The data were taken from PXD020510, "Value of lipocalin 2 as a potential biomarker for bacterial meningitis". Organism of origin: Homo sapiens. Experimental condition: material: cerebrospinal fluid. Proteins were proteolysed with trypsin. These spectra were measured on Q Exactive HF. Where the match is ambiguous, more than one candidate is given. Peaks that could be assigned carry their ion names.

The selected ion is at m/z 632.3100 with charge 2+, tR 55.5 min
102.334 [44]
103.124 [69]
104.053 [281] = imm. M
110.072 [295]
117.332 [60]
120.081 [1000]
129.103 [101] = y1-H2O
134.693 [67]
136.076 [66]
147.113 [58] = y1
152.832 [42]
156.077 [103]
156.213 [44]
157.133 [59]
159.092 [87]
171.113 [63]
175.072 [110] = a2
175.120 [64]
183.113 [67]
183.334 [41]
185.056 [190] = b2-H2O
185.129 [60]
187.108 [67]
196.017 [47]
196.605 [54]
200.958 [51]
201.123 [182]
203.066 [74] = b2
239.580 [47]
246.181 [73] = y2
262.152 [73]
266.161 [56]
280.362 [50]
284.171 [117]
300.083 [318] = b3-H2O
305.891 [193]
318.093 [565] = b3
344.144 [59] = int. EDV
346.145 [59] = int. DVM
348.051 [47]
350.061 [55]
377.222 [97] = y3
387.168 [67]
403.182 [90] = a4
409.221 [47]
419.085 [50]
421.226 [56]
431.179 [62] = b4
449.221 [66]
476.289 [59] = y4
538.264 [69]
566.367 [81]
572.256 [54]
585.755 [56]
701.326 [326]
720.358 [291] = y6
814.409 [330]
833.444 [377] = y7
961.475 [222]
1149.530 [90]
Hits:
- DSDIIEDVMVK (high)
PTMs: none | Molecular formula: C53H90N12O21S | Monoisotopic mass: 1262.6064 Da | Mass error: -0.8 ppm | Bond coverage: 8 of 10 | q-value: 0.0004 | Protein match: Endonuclease domain-containing 1 protein (ENDOD1, O94919) | Position in protein: 242-252 | Measured neutral mass: 1262.605 Da | Stretches of unproven order: D1-S2, E6-D7